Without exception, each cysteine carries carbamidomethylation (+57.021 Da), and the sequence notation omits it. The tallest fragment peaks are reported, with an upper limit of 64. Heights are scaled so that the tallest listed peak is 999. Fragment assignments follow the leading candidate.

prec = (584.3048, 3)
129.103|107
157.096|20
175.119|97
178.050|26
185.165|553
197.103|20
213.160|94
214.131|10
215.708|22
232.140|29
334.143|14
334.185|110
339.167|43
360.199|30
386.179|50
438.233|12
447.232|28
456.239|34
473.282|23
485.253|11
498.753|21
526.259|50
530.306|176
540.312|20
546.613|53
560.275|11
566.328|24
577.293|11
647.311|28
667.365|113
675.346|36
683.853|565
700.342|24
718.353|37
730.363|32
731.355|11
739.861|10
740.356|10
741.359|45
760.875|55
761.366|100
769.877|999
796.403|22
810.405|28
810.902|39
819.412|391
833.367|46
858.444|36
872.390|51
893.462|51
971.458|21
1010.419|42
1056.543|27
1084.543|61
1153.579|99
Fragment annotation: int VG-CO (129.103), int VG (157.096), y1+ (175.119), a2+ (185.165), b2+ (213.160), int GR (214.131), y6++ (334.185), y3+ (360.199), int GDGR (386.179), y8-H2O++ (438.233), y8++ (447.232), y4+ (473.282), y5+ (530.306), y15+++ (546.613), y10++ (577.293), y6+ (667.365), y12-NH3++ (675.346), y12++ (683.853), y13++ (741.359), y14-H2O++ (760.875), y14-NH3++ (761.366), y14++ (769.877), y7+ (796.403), y15-H2O++ (810.405), y15-NH3++ (810.902), y15++ (819.412), b8+ (858.444), y8+ (893.462), a10+ (1056.543), b10+ (1084.543), y10+ (1153.579)
First choice: LVGDGRPYPEHGLGQR
Probability: 99%
PTMs: none | Calculated monoisotopic mass: 1749.8911 Da | Bond coverage: 12 of 15 | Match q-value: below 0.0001 | Protein: Transcription regulator of the Arc/MetJ class (FRAAL0085, Q0RUH2)

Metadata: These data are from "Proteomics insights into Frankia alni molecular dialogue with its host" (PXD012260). Source organism: Frankia alni ACN14a. Experimental condition: strain: ACN14a. Peptides were generated by digestion with trypsin. Spectra were acquired on Q Exactive.